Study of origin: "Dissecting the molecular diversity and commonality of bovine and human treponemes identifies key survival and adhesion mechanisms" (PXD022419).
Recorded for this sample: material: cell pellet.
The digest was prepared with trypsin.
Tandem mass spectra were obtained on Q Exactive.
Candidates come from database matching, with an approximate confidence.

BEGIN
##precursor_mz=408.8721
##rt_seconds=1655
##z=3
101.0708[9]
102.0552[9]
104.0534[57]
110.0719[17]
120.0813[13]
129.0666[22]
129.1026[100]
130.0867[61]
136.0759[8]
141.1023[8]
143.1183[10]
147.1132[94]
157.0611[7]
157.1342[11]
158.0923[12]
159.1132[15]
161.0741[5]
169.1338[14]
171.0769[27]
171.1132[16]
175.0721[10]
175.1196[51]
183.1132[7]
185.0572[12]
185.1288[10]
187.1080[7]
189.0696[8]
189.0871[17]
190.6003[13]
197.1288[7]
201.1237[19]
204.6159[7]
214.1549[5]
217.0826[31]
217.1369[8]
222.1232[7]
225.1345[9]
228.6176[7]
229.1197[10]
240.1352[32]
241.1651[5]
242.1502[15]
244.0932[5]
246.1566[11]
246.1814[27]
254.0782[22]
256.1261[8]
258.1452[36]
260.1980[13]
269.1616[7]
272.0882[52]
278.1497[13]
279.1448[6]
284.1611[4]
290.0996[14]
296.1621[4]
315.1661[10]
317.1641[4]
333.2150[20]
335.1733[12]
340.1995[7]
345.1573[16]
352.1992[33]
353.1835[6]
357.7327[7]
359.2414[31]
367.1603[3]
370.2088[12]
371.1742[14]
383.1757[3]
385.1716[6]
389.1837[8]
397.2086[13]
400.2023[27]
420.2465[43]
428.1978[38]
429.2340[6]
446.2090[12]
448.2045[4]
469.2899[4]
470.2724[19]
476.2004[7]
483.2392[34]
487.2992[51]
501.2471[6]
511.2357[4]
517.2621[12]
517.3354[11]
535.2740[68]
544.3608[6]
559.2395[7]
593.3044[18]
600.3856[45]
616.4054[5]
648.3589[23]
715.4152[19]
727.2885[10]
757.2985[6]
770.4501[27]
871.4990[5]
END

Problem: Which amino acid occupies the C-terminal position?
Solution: K (lysine).

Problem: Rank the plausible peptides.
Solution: EKGMMLDSSVK (secure)

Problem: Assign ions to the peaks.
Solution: 147.1132 is y1, 246.1814 is y2, 333.2150 is y3, 420.2465 is y4, 535.2740 is y5, 648.3589 is y6, 258.1452 is b2, 315.1661 is b3, 446.2090 is b4, 129.1026 is y1-H2O, 130.0867 is y1-NH3, 517.2621 is y5-H2O, 240.1352 is b2-H2O, 428.1978 is b4-H2O, 559.2395 is b5-H2O, 102.0552 is a1, 272.0882 is internal DSS-H2O, 290.0996 is internal DSS, 317.1641 is internal KGM, 448.2045 is internal KGMM, 104.0534 is imm. M
Likely also present: TDIQIAR/2 at m/z 408.73, with 175.1196 is y1, 217.0826 is b2, 246.1566 is y2, 359.2414 is y3, 487.2992 is y4, 600.3856 is y5, 715.4152 is y6